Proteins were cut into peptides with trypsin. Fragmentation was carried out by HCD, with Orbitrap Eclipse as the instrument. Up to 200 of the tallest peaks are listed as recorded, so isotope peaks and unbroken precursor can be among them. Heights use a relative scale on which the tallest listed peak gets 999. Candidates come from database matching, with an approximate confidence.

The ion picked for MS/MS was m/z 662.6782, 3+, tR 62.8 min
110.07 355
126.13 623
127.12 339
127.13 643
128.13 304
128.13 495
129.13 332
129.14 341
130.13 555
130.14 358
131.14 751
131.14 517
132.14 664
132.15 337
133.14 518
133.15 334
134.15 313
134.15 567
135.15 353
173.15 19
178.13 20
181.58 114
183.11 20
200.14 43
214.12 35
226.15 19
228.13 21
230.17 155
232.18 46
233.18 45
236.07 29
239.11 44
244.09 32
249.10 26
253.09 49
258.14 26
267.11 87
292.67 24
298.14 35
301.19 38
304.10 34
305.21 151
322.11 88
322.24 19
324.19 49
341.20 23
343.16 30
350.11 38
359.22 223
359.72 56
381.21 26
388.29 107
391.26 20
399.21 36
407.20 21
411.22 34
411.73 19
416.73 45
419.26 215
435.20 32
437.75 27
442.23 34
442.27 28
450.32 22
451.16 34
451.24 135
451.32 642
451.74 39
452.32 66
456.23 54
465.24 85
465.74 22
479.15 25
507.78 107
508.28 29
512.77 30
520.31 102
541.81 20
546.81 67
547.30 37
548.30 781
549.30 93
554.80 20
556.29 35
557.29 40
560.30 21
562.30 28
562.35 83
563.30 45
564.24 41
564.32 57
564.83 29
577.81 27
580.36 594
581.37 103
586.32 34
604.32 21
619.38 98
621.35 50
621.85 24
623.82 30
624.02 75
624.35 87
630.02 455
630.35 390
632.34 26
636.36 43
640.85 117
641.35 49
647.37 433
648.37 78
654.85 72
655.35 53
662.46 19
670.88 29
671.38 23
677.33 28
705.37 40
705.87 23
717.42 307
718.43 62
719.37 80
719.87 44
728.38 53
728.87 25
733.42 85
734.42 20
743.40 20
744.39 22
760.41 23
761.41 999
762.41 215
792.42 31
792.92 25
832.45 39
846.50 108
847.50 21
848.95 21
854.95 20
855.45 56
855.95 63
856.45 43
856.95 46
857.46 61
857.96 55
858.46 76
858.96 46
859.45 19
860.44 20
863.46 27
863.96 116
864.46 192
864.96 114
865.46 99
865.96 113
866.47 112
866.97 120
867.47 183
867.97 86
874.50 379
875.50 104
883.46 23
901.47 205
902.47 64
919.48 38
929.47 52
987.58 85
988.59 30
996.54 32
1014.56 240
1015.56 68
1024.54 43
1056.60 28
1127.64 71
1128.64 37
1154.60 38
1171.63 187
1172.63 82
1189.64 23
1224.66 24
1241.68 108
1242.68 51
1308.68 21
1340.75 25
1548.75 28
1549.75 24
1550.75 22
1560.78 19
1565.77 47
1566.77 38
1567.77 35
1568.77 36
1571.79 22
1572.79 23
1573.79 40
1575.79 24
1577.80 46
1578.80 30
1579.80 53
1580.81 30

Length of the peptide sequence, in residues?
Its length is 11 residues.

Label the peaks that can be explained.
761.41	b4+
548.30	b2+
131.14	reporter
132.14	reporter
127.13	reporter
451.32	y1+
126.13	reporter
580.36	y2+
134.15	reporter
130.13	reporter
133.14	reporter
131.14	reporter
128.13	reporter
630.02	precursor-H3PO4+++
647.37	b3+
630.35	precursor-H3PO4+++ isotope
874.50	b5+
130.14	reporter
110.07	imm H
135.15	reporter
129.14	reporter
127.12	reporter
132.15	reporter
133.15	reporter
129.13	reporter
134.15	reporter
717.42	y3+
128.13	reporter
1014.56	y6-H3PO4+
359.22	y3++
419.26	b1+
762.41	b4+ isotope
901.47	y5-H3PO4+
1171.63	b8-H3PO4+
305.21	intact tag
451.24	y5-H3PO4++
1241.68	y8-H3PO4+
846.50	a5+
507.78	y6-H3PO4++
875.50	b5+ isotope
581.37	y2+ isotope
520.31	a2+
619.38	a3+
549.30	b2+ isotope
267.11	internal HE
733.42	a4+
987.58	b6+
562.35	y2-H2O+
1172.63	b8-H3PO4+ isotope
719.37	b10-H3PO4++
648.37	b3+ isotope
654.85	b9-H3PO4++
1127.64	y7-H3PO4+
1015.56	y6-H3PO4+ isotope
452.32	y1+ isotope
902.47	y5-H3PO4+ isotope
718.43	y3+ isotope
564.32	y7-H3PO4++
359.72	y3++ isotope
655.35	b9-H3PO4++ isotope
1242.68	y8-H3PO4+ isotope
621.35	y8-H3PO4++
253.09	internal DH
416.73	y4++
239.11	internal HE-CO
719.87	b10-H3PO4++ isotope
200.14	internal NL-CO
832.45	y4+
451.74	y5-H3PO4++ isotope
1128.64	y7-H3PO4+ isotope
214.12	internal VN
988.59	b6+ isotope
343.16	internal EVN
564.83	y7-H3PO4++ isotope
670.88	y9-H3PO4++
508.28	y6-H3PO4++ isotope
1056.60	b7-H3PO4+
249.10	internal HE-H2O
1340.75	y9-H3PO4+
621.85	y8-H3PO4++ isotope
671.38	y9-H3PO4++ isotope
744.39	b4-NH3+
228.13	internal NL
1308.68	b9-H3PO4+
847.50	a5+ isotope
391.26	a1+
734.42	a4+ isotope
743.40	b4-H2O+

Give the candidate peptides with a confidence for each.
{"(tmtpro)-NEVNLIS(ph)DHEK(tmtpro)": "99%"}

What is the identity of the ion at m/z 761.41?
At m/z 761.41 the ion is b4+, which denotes the first 4 residues (NEVN), charge 1+.